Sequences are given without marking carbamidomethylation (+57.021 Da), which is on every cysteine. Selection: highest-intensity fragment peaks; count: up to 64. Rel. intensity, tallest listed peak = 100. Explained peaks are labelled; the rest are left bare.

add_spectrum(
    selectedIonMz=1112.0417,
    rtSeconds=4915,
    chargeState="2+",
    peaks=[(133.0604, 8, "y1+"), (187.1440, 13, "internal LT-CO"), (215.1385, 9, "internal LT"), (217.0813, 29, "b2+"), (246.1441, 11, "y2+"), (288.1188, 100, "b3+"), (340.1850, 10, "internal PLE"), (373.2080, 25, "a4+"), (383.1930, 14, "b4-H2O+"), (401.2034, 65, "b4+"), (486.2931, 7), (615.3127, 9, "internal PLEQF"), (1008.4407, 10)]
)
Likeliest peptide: SEALIPLEQFYNDAGDLTIN - 0.90
Modified residues: none
Elemental formula: C99H151N23O35
Theoretical neutral mass: 2222.0743 Da
Precursor mass error: -2.4 ppm
Share of listed intensity explained: 94%
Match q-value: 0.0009
Measured neutral mass: 2222.069 Da
Cleavage: one end was not made by the enzyme

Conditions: Protein cleavage by trypsin. Fragment spectra were generated by HCD and measured on Q Exactive Plus.